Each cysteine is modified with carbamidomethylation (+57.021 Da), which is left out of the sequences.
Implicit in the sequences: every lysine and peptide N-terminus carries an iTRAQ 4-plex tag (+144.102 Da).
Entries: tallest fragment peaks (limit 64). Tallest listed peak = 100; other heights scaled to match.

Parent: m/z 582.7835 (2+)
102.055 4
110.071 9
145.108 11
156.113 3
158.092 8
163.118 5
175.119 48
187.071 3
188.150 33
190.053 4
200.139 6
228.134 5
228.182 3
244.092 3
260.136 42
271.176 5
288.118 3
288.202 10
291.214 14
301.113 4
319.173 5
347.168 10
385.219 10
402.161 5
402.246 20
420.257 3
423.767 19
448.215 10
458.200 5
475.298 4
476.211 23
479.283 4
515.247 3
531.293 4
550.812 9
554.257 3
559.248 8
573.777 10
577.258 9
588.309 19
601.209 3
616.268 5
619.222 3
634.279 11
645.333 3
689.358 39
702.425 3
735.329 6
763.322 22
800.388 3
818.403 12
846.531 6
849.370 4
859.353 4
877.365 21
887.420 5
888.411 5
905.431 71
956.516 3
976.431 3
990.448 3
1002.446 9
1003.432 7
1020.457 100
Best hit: DSETGENIR
ID confidence: confident, 99%
Other candidates: none found
Mods: only the fixed ones; Chemical formula: C43[13C]3H77N14[15N]O20; Monoisotopic mass: 1163.5540 Da; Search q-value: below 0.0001; From protein: Stress-70 protein, mitochondrial (Hspa9, P38647); Observed mass: 1163.552 Da; Stretches of unproven order: none
Fragment annotation:
102.055 4 E immonium
110.071 9 ?
145.108 11 cleaved tag
156.113 3 ?
158.092 8 y1-NH3
163.118 5 ?
175.119 48 y1
187.071 3 internal GE
188.150 33 ?
190.053 4 ?
200.139 6 internal NI-CO
228.134 5 internal NI
228.182 3 ?
244.092 3 internal EN
260.136 42 b1
271.176 5 y2-NH3
288.118 3 internal ETG
288.202 10 y2
291.214 14 ?
301.113 4 internal GEN
319.173 5 a2
347.168 10 b2
385.219 10 y3-NH3
402.161 5 internal TGEN
402.246 20 y3
420.257 3 ?
423.767 19 ?
448.215 10 a3
458.200 5 b3-H2O
475.298 4 ?
476.211 23 b3
479.283 4 ?
515.247 3 ?
531.293 4 y4
550.812 9 ?
554.257 3 ?
559.248 8 b4-H2O
573.777 10 p-H2O(2+)
577.258 9 b4
588.309 19 y5
601.209 3 ?
616.268 5 b5-H2O
619.222 3 ?
634.279 11 b5
645.333 3 ?
689.358 39 y6
702.425 3 ?
735.329 6 a6
763.322 22 b6
800.388 3 y7-H2O
818.403 12 y7
846.531 6 ?
849.370 4 a7
859.353 4 b7-H2O
877.365 21 b7
887.420 5 y8-H2O
888.411 5 y8-NH3
905.431 71 y8
956.516 3 ?
976.431 3 ?
990.448 3 b8
1002.446 9 ?
1003.432 7 ?
1020.457 100 ?

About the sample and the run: The sample was taken from Mus musculus. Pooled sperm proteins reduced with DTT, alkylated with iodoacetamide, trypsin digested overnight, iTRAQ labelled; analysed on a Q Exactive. The sample: material: sperm; itraq mix: Cmtm4 knockout and wild type. The protease here was trypsin. The instrument used was Q Exactive.